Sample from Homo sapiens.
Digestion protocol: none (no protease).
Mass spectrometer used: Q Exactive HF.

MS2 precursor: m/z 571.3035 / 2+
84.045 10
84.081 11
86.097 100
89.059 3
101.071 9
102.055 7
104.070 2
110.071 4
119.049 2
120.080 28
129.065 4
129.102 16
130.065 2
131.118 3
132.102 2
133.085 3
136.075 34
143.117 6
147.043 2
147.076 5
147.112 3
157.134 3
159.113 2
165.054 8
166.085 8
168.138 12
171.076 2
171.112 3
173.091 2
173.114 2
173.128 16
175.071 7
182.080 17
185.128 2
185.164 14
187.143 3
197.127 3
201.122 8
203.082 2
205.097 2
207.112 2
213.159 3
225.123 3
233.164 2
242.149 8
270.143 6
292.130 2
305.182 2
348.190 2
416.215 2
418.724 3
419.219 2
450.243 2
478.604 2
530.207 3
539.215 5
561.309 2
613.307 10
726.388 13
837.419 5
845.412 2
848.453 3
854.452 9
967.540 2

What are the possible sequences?
SSLQLYRQF
Probability: 0.99

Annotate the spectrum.
84.05 -> imm(Q-17), 86.10 -> imm(L/I), 101.07 -> imm(Q), 120.08 -> imm(F), 136.08 -> imm(Y), 147.08 -> a2, 166.09 -> y1, 173.13 -> SL-28 internal, 175.07 -> b2, 201.12 -> SL internal, 242.15 -> LQ internal, 270.14 -> b3-18, 416.22 -> b4, 419.22 -> y6-17^2, 450.24 -> y3, 561.31 -> QLYR internal, 613.31 -> y4, 726.39 -> y5, 837.42 -> y6-17, 848.45 -> b7, 854.45 -> y6, 967.54 -> y7

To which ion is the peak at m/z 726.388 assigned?
For m/z 726.388, the assignment is y5: the last 5 residues (LYRQF), charge 1+.

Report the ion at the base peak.
It is imm(L/I) at m/z 86.097: the immonium ion of leucine or isoleucine.